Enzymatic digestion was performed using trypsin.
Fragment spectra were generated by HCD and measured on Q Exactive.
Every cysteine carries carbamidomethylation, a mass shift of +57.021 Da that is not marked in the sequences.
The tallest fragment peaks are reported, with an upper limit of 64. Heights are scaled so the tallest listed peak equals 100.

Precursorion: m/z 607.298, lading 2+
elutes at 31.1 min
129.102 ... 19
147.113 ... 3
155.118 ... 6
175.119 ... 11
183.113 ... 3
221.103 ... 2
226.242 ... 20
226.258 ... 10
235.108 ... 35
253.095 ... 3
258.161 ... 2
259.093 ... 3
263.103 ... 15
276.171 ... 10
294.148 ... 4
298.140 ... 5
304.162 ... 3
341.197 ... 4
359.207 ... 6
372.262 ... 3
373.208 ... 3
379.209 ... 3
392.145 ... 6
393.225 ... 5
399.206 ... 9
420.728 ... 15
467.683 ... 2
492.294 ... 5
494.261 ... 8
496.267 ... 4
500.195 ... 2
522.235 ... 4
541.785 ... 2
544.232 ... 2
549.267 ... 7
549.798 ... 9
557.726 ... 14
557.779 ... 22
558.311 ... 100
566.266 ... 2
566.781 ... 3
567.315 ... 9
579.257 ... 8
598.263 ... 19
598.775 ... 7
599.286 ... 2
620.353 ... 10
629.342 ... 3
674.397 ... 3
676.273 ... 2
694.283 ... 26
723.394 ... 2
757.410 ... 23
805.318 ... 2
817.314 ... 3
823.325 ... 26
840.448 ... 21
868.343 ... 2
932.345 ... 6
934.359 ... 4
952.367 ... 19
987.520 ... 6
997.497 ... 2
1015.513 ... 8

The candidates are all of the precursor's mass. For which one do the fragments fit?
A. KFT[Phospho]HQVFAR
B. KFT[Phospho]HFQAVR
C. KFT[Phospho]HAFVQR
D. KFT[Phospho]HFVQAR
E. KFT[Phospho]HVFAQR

A (KFT[Phospho]HQVFAR).

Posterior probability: 99%
Interpreted peaks: {"y1 +R": 175.119, "y3 +FA": 393.225, "y4 +V": 492.294, "y5 +Q": 620.353, "y6 +H": 757.410, "y6(2+)": 379.209, "b2 +KF": 276.171, "y7-H3PO4": 840.448, "y7-H3PO4(2+)": 420.728, "y8-H3PO4": 987.520, "y8-H3PO4(2+)": 494.261, "b2-H2O": 258.161, "b3-H3PO4": 359.207, "b4-H3PO4": 496.267, "b6-H3PO4": 723.394, "prec-H3PO4(2+)": 558.311}